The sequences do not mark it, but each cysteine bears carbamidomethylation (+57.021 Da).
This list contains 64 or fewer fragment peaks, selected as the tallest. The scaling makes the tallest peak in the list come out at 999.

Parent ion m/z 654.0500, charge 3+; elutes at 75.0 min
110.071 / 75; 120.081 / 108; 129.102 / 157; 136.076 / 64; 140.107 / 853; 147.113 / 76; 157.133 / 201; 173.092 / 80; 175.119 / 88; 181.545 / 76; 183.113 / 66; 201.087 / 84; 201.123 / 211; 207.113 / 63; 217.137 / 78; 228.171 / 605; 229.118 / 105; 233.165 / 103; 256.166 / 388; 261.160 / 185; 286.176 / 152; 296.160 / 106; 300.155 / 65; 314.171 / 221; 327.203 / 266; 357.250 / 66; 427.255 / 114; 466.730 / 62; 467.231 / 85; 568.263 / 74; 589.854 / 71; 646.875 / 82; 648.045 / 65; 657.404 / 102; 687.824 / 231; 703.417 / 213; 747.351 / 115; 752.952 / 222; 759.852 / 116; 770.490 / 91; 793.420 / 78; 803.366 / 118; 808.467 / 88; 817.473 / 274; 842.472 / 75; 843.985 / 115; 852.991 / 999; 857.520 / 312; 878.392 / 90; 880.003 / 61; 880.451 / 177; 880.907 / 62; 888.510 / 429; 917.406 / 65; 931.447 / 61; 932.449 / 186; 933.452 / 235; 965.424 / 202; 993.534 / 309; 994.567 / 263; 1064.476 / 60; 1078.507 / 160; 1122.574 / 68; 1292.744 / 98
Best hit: K[+56.0262]AAEVLNK[+56.0262]HSLSGRPLK
Estimated confidence: probable
Chemical formula: C87H150N26O25 | Calculated mass: 1959.1265 Da | Precursor error: +0.8 ppm | Matched intensity: 53% | Bond coverage: 12 of 16 | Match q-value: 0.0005
Identified fragments: {"110.071": "immonium H", "129.102": "y1-H2O", "147.113": "y1", "157.133": "a1", "173.092": "internal AE-CO", "183.113": "internal SL-H2O", "201.087": "internal AE", "201.123": "internal SL", "228.171": "a2", "229.118": "internal EV", "256.166": "b2", "300.155": "internal AEV", "327.203": "b3", "357.250": "y3", "589.854": "y10++", "646.875": "y11++", "648.045": "p-H2O+++", "657.404": "y6", "703.417": "y12++", "752.952": "y13++", "770.490": "y7", "808.467": "y14-H2O++", "817.473": "y14++", "843.985": "y15-H2O++", "852.991": "y15++", "857.520": "y8", "880.003": "y16-NH3++", "888.510": "y16++", "1292.744": "y11"}

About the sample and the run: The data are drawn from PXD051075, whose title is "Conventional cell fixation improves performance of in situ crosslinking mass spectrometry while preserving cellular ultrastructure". Species listed for the study: Escherichia coli and Homo sapiens. The study tests whether pre-fixing cells with 4% formaldehyde, optionally followed by Triton X-100 permeabilization, preserves cell structure and improves in situ protein labeling and crosslinking for crosslinking mass spectrometry. These runs are monovalent NHS-ester labeling experiments in A549 lung carcinoma cells, comparing live cells with formaldehyde-fixed and fixed plus permeabilized cells, to measure the percent of the proteome labeled. Experimental condition: strain: A549; material: cells; treatment: 4% formaldehyde fixation; dose: 1 mM labeling reagent; time: 30 min labeling; medium: Ham's F-12K with 10% FBS. The proteins underwent trypsin digestion. The mass spectrometer used was Orbitrap Eclipse, with HCD as the fragmentation method.